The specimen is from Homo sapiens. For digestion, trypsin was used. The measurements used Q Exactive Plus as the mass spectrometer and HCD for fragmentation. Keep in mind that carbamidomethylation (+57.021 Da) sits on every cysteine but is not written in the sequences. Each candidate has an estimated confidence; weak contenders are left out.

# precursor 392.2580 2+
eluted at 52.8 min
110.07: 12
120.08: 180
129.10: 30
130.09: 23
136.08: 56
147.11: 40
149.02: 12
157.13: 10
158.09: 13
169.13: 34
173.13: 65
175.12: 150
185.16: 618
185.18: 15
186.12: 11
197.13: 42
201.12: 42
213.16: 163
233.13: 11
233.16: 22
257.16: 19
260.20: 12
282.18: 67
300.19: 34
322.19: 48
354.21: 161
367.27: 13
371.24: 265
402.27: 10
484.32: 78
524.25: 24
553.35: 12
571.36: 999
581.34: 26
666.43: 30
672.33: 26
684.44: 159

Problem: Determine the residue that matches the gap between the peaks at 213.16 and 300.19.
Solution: Here the gap is 87.03, a match for serine (S) with its residue mass of 87.03.

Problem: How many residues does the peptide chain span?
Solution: The peptide has 7 residues.

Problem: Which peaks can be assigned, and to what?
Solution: y1-NH3 = 158.09, internal-PV-CO = 169.13, internal-LS-CO = 173.13, y1 = 175.12, a2 = 185.16, internal-PV = 197.13, internal-LS = 201.12, b2 = 213.16, y2-NH3 = 257.16, b3-H2O = 282.18, b3 = 300.19, y3-NH3 = 354.21, y3 = 371.24, y4 = 484.32, y5-H2O = 553.35, y5 = 571.36, y6-H2O = 666.43, y6 = 684.44

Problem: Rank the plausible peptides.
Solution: VLSIPVR (0.98)